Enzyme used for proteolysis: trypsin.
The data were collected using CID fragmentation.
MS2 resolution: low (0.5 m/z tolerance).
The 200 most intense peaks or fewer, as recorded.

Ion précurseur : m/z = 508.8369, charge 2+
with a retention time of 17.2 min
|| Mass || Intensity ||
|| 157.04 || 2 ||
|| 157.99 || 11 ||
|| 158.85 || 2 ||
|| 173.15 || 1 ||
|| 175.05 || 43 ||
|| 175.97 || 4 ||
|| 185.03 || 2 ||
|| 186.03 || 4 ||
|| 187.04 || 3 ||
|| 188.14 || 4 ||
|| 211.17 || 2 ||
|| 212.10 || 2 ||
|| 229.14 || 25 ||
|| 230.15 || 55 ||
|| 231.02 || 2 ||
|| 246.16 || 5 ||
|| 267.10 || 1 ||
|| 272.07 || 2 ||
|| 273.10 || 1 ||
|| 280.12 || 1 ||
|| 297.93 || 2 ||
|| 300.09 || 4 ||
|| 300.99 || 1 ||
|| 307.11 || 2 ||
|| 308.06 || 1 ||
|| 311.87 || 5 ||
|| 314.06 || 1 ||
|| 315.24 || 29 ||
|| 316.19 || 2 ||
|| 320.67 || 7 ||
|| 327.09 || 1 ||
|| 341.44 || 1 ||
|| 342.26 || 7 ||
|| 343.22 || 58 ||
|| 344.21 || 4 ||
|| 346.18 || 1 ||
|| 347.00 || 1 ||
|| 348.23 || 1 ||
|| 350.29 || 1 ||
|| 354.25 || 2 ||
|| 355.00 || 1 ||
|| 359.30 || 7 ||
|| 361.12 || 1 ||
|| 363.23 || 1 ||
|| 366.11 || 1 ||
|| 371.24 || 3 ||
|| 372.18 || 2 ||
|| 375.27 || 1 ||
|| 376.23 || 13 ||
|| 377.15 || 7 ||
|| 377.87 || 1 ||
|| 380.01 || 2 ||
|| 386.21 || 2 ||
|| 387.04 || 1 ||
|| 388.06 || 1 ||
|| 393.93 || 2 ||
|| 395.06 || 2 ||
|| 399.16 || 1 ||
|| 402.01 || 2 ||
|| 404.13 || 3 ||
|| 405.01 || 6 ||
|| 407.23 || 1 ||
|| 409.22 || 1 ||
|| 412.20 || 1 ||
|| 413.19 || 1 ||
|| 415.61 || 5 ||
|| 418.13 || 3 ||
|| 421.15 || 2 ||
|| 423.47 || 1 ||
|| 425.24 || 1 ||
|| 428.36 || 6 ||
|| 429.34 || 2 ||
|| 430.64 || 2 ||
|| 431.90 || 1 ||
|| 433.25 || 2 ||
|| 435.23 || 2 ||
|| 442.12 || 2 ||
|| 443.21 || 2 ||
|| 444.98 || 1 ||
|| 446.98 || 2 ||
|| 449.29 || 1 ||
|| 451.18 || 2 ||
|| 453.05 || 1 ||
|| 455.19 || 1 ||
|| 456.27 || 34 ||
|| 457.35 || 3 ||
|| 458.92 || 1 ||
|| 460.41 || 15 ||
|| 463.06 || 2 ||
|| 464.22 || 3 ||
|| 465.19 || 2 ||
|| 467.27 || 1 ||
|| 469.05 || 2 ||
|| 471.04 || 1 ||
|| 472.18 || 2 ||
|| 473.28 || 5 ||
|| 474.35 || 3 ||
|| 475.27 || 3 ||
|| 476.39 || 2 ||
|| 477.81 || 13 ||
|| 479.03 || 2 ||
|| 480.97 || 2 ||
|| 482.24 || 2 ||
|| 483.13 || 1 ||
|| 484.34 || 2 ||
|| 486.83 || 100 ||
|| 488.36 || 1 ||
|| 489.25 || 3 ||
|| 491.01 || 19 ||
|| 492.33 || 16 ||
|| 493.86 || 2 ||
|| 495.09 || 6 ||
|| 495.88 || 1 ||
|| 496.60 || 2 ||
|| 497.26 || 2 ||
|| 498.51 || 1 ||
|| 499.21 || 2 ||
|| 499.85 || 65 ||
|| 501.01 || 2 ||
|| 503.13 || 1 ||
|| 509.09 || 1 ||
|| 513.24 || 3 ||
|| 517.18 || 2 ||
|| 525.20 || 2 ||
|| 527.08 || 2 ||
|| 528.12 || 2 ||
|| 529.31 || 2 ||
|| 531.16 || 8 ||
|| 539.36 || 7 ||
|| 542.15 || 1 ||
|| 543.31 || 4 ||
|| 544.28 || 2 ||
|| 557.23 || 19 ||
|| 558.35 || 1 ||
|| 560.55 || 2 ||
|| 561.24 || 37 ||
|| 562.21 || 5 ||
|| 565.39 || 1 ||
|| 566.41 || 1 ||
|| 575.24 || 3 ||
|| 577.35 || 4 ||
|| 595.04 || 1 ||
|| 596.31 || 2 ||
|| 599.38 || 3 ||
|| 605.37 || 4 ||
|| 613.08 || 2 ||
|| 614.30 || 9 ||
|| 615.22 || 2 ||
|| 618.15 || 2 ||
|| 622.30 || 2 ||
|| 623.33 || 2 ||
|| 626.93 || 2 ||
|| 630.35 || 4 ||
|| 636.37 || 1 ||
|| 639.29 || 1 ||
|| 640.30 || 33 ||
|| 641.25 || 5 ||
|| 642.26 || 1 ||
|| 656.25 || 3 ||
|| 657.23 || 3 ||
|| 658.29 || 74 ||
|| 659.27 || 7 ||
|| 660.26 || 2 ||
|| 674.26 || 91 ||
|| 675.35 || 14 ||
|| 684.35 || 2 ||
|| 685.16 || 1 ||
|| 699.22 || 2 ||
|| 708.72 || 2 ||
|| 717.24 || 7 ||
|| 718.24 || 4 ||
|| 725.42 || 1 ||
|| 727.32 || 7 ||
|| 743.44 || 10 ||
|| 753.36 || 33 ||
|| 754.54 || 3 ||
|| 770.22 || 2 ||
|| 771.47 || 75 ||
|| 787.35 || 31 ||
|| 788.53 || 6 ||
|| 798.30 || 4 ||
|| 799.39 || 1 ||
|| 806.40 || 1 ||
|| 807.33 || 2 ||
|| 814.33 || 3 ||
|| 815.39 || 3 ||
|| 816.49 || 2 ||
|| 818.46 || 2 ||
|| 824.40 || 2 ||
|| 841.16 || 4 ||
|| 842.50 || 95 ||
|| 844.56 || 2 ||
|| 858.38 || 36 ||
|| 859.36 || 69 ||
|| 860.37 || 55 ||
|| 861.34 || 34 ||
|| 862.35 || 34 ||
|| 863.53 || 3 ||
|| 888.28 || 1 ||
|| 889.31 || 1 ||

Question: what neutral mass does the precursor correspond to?
It is 1015.659 Da, since (m/z − 1.00728) × 2 gives that value.

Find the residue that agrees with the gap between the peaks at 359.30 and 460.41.
The two peaks differ by 101.11; this matches threonine (T), residue mass 101.05.

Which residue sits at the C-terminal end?
Residue: arginine (R).

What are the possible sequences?
(tmt)-LLTTIAR [0.99]

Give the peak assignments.
157.04 (y1-H2O), 157.99 (y1-NH3), 175.05 (y1), 229.14 (y2-NH3), 246.16 (y2), 315.24 (a1), 343.22 (b1), 359.30 (y3), 428.36 (a2), 443.21 (y4-NH3), 456.27 (b2), 457.35 (b2 13C), 460.41 (y4), 499.85 (p-H2O++), 539.36 (b3-H2O), 543.31 (y5-H2O), 557.23 (b3), 558.35 (b3 13C), 561.24 (y5), 562.21 (y5 13C), 658.29 (b4), 659.27 (b4 13C), 674.26 (y6), 675.35 (y6 13C), 743.44 (a5), 771.47 (b5), 842.50 (b6)

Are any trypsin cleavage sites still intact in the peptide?
No site was missed.

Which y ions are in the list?
y1, y2, y3, y4, y5 and y6.

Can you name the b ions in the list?
b1, b2, b3, b4, b5 and b6.